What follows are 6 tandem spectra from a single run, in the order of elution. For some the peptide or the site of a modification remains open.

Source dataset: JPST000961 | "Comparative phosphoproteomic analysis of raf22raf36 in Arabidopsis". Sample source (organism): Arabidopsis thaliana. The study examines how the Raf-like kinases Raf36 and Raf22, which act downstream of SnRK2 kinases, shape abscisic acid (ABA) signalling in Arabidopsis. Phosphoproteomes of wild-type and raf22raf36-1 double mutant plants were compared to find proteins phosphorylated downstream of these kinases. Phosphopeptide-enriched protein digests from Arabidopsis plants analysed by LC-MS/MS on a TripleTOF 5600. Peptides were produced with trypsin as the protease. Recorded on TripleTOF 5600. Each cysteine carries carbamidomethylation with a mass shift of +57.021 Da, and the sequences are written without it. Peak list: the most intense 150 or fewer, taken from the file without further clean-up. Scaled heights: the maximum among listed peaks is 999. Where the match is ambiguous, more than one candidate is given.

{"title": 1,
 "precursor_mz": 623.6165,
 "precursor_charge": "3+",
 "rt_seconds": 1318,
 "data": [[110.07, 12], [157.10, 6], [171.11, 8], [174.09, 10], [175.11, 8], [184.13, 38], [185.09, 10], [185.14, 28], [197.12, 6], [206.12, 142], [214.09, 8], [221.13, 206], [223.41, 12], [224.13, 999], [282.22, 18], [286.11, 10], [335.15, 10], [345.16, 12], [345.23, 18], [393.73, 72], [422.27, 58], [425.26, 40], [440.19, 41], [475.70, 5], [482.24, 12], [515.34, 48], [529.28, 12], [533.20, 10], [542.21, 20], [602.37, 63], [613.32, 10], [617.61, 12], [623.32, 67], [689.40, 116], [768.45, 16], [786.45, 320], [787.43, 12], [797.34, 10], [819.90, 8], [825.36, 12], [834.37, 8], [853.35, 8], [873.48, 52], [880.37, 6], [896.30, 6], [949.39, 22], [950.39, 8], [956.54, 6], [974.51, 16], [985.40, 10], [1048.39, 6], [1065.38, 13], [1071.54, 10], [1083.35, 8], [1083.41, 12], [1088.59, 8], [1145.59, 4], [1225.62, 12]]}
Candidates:
  NS[Phospho]SFQHNTSPSSGIGIR [0.50]
  NSS[Phospho]FQHNTSPSSGIGIR [0.45]
What each peak is, taking the likeliest candidate: {"345.23": "y3+", "515.34": "y5+", "602.37": "y6+", "689.40": "y7+", "786.45": "y8+", "393.73": "y8++", "873.48": "y9+", "974.51": "y10+", "1088.59": "y11+", "1225.62": "y12+", "613.32": "y12++", "1083.41": "b9+", "542.21": "b9++", "768.45": "y8-H2O+", "956.54": "y10-H2O+", "1071.54": "y11-NH3+", "797.34": "b7-H3PO4+", "985.40": "b9-H3PO4+", "1065.38": "b9-H2O+", "533.20": "b9-H2O++", "617.61": "precursor-H2O+++", "440.19": "internal-HNTS", "110.07": "imm(H)"}

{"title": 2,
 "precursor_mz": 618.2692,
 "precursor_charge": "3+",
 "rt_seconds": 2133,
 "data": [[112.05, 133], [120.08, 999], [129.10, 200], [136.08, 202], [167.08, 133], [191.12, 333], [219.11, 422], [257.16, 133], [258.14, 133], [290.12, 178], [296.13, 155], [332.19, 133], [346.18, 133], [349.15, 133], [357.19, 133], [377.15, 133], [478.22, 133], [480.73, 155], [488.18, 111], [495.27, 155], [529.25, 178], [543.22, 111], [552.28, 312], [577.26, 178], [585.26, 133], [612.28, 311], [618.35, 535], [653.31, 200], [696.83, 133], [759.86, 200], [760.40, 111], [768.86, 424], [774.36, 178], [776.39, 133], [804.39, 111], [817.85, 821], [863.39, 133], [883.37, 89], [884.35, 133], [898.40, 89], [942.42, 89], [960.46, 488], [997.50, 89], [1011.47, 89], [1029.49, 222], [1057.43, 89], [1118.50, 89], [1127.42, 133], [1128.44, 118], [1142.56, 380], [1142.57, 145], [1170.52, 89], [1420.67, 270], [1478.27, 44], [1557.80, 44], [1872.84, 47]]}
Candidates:
  FASGSYLS[Phospho]PSSHGYGQK [0.99]
Error: +1.6 ppm
What each peak is: {"332.19": "y3+", "495.27": "y4+", "552.28": "y5+", "863.39": "y8+", "960.46": "y9+", "480.73": "y9++", "817.85": "y15++", "219.11": "b2+", "478.22": "y4-NH3+", "1029.49": "y10-H3PO4+", "1142.56": "y11-H3PO4+", "653.31": "y12-H3PO4++", "696.83": "y13-H3PO4++", "768.86": "y15-H3PO4++", "804.39": "y16-H3PO4++", "191.12": "a2+", "349.15": "internal-YGQ", "120.08": "imm(F)", "136.08": "imm(Y)"}

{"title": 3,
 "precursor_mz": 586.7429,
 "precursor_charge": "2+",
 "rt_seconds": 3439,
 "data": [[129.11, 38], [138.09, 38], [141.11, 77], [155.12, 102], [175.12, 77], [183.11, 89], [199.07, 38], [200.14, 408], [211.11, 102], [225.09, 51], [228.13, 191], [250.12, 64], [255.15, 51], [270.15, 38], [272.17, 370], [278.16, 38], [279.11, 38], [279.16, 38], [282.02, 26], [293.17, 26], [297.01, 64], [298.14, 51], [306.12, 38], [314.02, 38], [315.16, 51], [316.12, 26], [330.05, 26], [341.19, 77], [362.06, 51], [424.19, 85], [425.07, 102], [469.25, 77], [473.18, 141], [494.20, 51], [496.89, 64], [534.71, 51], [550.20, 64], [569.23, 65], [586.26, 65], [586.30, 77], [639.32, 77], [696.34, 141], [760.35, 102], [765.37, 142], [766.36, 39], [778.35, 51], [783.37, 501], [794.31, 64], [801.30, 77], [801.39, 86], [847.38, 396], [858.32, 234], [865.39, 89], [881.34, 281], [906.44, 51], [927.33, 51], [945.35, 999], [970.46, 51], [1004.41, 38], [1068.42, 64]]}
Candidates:
  NISGSM[Oxidation]QS[Phospho]PR [0.98]
Error: +1.7 ppm
What each peak is: {"175.12": "y1+", "272.17": "y2+", "801.30": "y6+", "858.32": "y7+", "945.35": "y8+", "473.18": "y8++", "228.13": "b2+", "255.15": "y2-NH3+", "469.25": "y4-H3PO4+", "550.20": "y4-NH3+", "760.35": "y7-H3PO4+", "847.38": "y8-H3PO4+", "927.33": "y8-H2O+", "298.14": "b3-NH3+", "200.14": "a2+"}

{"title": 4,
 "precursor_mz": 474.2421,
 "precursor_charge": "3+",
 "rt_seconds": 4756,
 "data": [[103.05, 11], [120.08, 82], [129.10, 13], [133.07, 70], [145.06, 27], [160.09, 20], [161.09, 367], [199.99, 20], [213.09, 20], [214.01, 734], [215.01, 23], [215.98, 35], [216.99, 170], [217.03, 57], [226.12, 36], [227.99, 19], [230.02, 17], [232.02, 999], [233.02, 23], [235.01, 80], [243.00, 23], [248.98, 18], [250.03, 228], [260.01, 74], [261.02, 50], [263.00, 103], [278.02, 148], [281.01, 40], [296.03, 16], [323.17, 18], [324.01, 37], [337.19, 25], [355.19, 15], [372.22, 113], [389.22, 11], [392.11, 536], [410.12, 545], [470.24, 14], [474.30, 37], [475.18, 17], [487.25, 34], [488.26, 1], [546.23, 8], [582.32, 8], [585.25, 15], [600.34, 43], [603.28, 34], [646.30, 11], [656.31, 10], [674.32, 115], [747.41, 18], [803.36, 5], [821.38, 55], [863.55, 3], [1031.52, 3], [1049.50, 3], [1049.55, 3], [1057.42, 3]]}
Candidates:
  KPDFDAFIDPQK [0.90]
Error: +0.7 ppm
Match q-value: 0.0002
Protein: Phosphoribulokinase, chloroplastic (At1g32060, P25697)
What each peak is: {"372.22": "y3+", "487.25": "y4+", "600.34": "y5+", "747.41": "y6+", "603.28": "b5+", "674.32": "b6+", "821.38": "b7+", "1049.50": "b9+", "129.10": "y1-H2O+", "355.19": "y3-NH3+", "582.32": "y5-H2O+", "323.17": "b3-H2O+", "470.24": "b4-H2O+", "656.31": "b6-H2O+", "120.08": "imm(F)", "488.26": "y4+ iso1"}

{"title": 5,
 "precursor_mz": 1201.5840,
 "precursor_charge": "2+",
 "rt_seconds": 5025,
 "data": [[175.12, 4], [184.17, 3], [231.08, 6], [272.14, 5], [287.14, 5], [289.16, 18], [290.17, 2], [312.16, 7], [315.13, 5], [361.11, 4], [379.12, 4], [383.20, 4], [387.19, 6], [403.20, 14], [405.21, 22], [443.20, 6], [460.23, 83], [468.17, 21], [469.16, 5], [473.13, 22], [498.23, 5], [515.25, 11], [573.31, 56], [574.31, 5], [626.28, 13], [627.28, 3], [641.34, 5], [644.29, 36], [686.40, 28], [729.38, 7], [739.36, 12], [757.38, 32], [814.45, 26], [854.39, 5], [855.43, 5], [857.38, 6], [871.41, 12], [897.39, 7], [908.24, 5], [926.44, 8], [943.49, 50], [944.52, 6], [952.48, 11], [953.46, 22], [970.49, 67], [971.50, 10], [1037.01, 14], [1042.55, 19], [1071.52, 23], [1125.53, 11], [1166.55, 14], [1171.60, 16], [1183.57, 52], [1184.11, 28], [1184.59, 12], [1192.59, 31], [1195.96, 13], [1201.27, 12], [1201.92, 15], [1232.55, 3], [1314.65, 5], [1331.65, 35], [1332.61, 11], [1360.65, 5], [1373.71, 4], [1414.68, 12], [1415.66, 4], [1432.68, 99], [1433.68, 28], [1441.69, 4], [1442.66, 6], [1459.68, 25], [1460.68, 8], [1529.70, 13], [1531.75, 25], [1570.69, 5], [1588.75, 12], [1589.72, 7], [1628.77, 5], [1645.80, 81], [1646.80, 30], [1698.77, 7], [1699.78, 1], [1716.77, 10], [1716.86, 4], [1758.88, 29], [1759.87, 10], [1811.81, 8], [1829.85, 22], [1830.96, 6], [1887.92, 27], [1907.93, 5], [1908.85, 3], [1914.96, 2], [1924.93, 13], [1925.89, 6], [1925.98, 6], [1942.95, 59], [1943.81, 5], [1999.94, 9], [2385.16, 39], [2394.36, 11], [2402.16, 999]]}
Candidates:
  DTLGQEINVTCEVQQLLGNNR as its M+1 isotope [0.90]
What each peak is: {"289.16": "y2+", "403.20": "y3+", "460.23": "y4+", "573.31": "y5+", "686.40": "y6+", "814.45": "y7+", "387.19": "b4+", "644.29": "b6+", "757.38": "b7+", "871.41": "b8+", "970.49": "b9+", "1071.52": "b10+", "1459.68": "b13+", "272.14": "y2-NH3+", "443.20": "y4-NH3+", "1414.68": "y12-NH3+", "498.23": "b5-NH3+", "626.28": "b6-H2O+", "739.36": "b7-H2O+", "854.39": "b8-NH3+", "952.48": "b9-H2O+", "953.46": "b9-NH3+", "1442.66": "b13-NH3+", "1570.69": "b14-NH3+", "1698.77": "b15-NH3+", "1924.93": "b17-NH3+", "729.38": "a7+", "1192.59": "precursor-NH3++", "290.17": "y2+ iso1", "574.31": "y5+ iso1", "627.28": "b6-H2O+ iso1", "971.50": "b9+ iso1", "1460.68": "b13+ iso1", "1699.78": "b15-NH3+ iso1"}

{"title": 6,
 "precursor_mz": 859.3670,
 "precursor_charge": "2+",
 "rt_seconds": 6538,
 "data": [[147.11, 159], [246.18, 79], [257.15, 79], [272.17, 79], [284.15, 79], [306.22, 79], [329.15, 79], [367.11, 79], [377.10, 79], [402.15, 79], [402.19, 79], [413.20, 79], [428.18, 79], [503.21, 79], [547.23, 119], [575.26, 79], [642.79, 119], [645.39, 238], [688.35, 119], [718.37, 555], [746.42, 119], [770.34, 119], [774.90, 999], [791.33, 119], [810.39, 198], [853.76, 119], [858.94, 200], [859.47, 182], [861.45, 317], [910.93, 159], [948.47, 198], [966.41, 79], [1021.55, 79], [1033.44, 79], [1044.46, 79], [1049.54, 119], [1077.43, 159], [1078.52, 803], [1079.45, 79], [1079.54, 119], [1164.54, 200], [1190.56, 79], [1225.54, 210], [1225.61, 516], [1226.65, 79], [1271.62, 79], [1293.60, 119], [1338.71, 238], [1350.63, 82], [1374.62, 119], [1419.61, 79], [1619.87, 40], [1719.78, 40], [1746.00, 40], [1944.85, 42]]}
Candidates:
  S[Phospho]ISGEDTSDWSNLVK [0.85]
  SIS[Phospho]GEDTSDWSNLVK [0.10]
Error: -2.9 ppm
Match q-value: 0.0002
What each peak is, taking the likeliest candidate: {"147.11": "y1+", "246.18": "y2+", "746.42": "y6+", "861.45": "y7+", "948.47": "y8+", "1049.54": "y9+", "1164.54": "y10+", "1293.60": "y11+", "1350.63": "y12+", "1419.61": "y13-H2O+", "810.39": "precursor-H3PO4++"}